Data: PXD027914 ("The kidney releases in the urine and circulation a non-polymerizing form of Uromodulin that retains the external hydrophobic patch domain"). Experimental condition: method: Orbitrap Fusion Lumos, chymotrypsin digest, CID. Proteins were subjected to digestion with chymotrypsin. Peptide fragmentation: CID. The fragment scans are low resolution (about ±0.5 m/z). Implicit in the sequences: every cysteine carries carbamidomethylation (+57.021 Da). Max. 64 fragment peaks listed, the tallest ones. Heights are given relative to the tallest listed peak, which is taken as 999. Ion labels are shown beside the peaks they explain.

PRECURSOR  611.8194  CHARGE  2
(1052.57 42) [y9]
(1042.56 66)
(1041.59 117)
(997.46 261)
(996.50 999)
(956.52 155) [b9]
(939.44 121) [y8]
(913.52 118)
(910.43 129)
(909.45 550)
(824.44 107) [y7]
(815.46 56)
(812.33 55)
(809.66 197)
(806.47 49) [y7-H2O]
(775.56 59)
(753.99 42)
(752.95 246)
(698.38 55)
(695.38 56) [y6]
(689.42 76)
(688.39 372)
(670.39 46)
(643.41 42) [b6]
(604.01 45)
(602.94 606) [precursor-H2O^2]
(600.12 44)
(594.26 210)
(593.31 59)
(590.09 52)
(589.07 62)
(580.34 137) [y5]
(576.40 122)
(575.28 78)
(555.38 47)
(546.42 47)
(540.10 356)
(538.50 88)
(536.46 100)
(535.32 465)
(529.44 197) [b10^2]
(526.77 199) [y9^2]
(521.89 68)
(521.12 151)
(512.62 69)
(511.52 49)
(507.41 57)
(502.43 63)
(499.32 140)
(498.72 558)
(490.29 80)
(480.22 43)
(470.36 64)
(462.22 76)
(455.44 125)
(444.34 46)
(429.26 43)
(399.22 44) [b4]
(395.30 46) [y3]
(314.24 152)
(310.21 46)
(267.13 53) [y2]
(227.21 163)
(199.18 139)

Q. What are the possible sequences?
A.
* GLLDEDGKKTF (very high, 99%)